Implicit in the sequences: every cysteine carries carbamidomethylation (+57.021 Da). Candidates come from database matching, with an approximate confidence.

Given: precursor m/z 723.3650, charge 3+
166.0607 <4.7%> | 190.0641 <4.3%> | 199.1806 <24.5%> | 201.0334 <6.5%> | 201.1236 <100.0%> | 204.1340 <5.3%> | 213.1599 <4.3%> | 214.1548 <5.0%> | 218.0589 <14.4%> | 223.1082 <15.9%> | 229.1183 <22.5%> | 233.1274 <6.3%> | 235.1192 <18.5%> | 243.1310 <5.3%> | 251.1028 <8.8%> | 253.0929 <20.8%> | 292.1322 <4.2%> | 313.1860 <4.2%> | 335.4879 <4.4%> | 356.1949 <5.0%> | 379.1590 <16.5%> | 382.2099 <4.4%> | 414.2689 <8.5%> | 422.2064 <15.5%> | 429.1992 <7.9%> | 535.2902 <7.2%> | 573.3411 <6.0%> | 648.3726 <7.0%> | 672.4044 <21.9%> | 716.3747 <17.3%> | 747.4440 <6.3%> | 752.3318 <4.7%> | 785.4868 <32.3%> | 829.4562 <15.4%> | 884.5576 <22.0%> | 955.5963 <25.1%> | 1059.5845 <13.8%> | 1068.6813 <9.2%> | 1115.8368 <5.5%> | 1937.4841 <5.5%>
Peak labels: 422.2064 is y(3); 535.2902 is y(4); 648.3726 is y(5); 747.4440 is y(6); 1059.5845 is y(9); 229.1183 is b(2); 429.1992 is b(4); 201.1236 is a(2)
Putative peptide: DLEALEDHWPSQVLIM[Oxidation]QK
Certainty: 85%
Mods: oxidation on M16 | Formula: C96H150N24O31S | Precursor error: +5.2 ppm | Bonds covered: 7 of 17 | From protein: Leucine--tRNA ligase (leuS, P56457) | Residues: 201-218 | Protein's organism: Helicobacter pylori | Order not fixed by the main ion series: D1-L2, E3-A4, L5-W9, P10-Q12, M16-K18

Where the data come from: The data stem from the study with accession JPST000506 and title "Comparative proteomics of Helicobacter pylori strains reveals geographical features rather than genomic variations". The sample: organism: Helicobacter pylori. The proteins had been digested by trypsin.